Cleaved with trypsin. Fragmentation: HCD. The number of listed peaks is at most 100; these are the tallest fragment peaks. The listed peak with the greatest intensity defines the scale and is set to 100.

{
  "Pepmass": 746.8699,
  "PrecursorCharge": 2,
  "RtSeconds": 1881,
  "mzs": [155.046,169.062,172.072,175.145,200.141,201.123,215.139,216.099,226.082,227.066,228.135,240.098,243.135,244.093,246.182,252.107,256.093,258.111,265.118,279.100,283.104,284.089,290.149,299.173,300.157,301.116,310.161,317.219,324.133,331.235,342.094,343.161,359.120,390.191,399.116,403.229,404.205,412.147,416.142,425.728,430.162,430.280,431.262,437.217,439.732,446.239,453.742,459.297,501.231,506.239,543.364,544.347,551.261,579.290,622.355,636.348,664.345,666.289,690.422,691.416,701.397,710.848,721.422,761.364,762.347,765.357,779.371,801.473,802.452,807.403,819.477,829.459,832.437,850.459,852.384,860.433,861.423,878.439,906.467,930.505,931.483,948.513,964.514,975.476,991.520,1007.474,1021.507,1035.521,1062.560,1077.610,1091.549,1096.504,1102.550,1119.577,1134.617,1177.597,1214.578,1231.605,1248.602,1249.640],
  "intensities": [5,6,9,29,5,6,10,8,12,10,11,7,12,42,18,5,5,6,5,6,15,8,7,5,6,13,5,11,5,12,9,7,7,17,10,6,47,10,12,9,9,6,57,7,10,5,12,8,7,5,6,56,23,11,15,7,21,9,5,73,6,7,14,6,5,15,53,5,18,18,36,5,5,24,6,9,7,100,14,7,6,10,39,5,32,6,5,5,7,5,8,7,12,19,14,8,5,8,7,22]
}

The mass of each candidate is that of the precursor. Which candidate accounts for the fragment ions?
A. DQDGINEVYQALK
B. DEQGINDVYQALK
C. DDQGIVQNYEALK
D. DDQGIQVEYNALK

DQDGINEVYQALK, listed as A. Matched b and y ions stand at 12 for A, 5 for B, 6 for C and 6 for D.

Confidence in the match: secure
Ions assigned: 216.099 -> a2 | 226.082 -> b2-18 | 227.066 -> b2-17 | 244.093 -> b2 | 331.235 -> y3 | 342.094 -> b3-17 | 359.120 -> b3 | 399.116 -> b4-17 | 416.142 -> b4 | 459.297 -> y4 | 622.355 -> y5 | 721.422 -> y6 | 850.459 -> y7 | 964.514 -> y8 | 1077.610 -> y9 | 1134.617 -> y10 | 1249.640 -> y11